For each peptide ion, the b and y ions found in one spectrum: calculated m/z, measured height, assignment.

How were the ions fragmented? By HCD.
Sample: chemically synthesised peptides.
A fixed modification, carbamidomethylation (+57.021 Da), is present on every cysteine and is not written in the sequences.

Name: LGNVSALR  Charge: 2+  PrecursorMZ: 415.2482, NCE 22
171.113	210	b2
175.119	50	y1
285.156	330	b3
288.203	40	y2
330.195	90	y6++
358.706	20	y7++
359.240	130	y3
384.224	120	b4
446.272	999	y4
471.256	10	b5
545.341	270	y5
659.383	340	y6
716.405	559	y7

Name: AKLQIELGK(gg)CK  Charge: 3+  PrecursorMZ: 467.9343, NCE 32
147.113	200	y1
200.139	110	b2
275.144	90	y3++
307.143	500	y2
360.197	110	y5++
441.282	310	b4
549.281	410	y3
554.366	250	b5
606.303	999	y4
683.409	230	b6
719.387	579	y5
848.429	180	y6
961.514	120	y7

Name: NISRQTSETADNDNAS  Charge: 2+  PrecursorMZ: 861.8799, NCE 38
106.050	50	y1
177.087	100	y2
228.134	390	b2
291.130	30	y3
315.166	50	b3
458.728	50	b8++
471.267	460	b4
509.252	60	b9++
599.326	200	b5
602.284	40	b11++
700.374	410	b6
716.819	50	b13++
787.406	290	b7
809.359	50	b15++
916.448	999	b8
1017.496	450	b9
1088.533	400	b10
1203.560	719	b11
1317.603	150	b12
1432.630	220	b13
1495.625	70	y14

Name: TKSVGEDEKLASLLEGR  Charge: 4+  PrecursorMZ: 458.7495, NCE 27
175.119	50	y1
230.150	110	b2
232.140	300	y2
237.637	150	y4++
294.179	20	y5++
301.661	10	b6++
317.182	30	b3
361.183	999	y3
363.193	20	b10+++
415.882	10	b12+++
416.250	50	b4
453.577	30	b13+++
473.272	30	b5
474.267	549	y4
544.285	40	b10++
579.804	80	b11++
587.351	40	y5
602.314	50	b6
615.838	30	y11++
623.320	260	b12++
674.383	20	y6
679.862	220	b13++
680.359	160	y12++
708.870	20	y13++
717.341	30	b7
736.404	10	b14++
846.384	30	b8
974.479	20	b9
1087.563	10	b10

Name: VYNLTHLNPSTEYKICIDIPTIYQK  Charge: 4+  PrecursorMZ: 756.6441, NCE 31
147.113	291	y1
263.139	266	b2
275.171	126	y2
375.213	303	y6++
377.182	126	b3
438.235	367	y3
478.253	76	b8++
551.319	164	y4
652.366	152	y5
690.359	63	y17+++
728.373	76	b6
749.419	999	y6
791.403	76	b20+++
827.947	76	y13++
841.457	76	b7
845.437	76	y21+++
862.503	190	y7
892.469	63	y14++
921.146	139	y23+++
942.992	114	y15++
955.500	240	b8
967.477	63	b16++
975.500	63	y24+++
977.530	228	y8
986.508	76	y16++
1035.035	126	y17++
1081.533	139	b18++
1090.614	126	y9
1092.056	76	y18++
1250.645	253	y10
1267.652	51	y21++
1363.729	114	y11

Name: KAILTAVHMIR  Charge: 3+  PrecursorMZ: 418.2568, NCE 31
175.119	190	y1
200.139	60	b2
278.655	739	y4++
288.203	150	y2
313.223	60	b3
328.189	160	y5++
363.708	150	y6++
414.231	370	y7++
419.243	689	y3
426.307	50	b4
470.773	460	y8++
527.315	140	y9++
556.302	999	y4
562.834	180	y10++
598.392	160	b6
655.371	370	y5
697.461	90	b7
726.408	460	y6
827.456	829	y7
940.540	450	y8

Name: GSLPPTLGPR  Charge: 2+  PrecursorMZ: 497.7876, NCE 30
175.119	20	y1
258.145	10	b3
320.692	90	y6++
329.193	20	y3
369.219	999	y7++
425.761	20	y8++
442.277	10	y4
543.325	30	y5
640.378	240	y6
737.430	500	y7